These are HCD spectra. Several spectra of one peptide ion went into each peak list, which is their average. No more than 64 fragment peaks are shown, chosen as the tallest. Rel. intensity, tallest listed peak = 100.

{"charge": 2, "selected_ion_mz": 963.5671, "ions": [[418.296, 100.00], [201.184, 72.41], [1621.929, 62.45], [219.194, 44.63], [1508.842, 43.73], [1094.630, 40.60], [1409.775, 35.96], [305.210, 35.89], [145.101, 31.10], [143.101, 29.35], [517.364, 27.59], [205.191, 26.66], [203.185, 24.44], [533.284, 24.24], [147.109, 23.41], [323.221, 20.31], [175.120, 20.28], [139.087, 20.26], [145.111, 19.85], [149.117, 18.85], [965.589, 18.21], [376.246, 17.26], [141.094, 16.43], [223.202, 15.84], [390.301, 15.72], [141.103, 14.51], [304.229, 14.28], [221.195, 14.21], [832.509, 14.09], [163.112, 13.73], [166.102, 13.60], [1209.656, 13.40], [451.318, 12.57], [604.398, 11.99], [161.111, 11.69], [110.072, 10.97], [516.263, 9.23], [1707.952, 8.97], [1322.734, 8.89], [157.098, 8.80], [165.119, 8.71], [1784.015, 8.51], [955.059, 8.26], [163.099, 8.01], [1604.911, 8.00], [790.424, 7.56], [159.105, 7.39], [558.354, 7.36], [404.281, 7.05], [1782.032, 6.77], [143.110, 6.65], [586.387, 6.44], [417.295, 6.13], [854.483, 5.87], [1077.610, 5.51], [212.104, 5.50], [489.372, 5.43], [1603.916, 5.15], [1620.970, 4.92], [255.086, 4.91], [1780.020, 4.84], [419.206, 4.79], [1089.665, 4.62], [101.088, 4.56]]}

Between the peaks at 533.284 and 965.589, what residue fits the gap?
It works out to 432.305, which fits lysine (K) with an iTRAQ 8-plex tag (residue mass 432.300).

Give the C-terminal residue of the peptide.
R, arginine.

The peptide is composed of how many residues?
The peptide has 11 residues.

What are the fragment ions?
y1 (175.12) | whole tag (305.21) | a1 (390.30) | b1 (418.30) | y3-NH3 (419.21) | a2 (489.37) | y4-NH3 (516.26) | b2 (517.36) | y4 (533.28) | b3-H2O (586.39) | b3 (604.40) | b5 (832.51) | precursor-NH3^2+ (955.06) | y5 (965.59) | y6-NH3 (1077.61) | y6 (1094.63) | y7 (1209.66) | y8 (1322.73) | y9 (1409.78) | y10 (1508.84)

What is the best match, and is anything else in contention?
(itraq8)-LVSIDEK(itraq8)PNFR
Reliability: firm

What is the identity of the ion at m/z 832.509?
At m/z 832.509 the ion is b5, which denotes the first 5 residues (LVSID), charge 1+.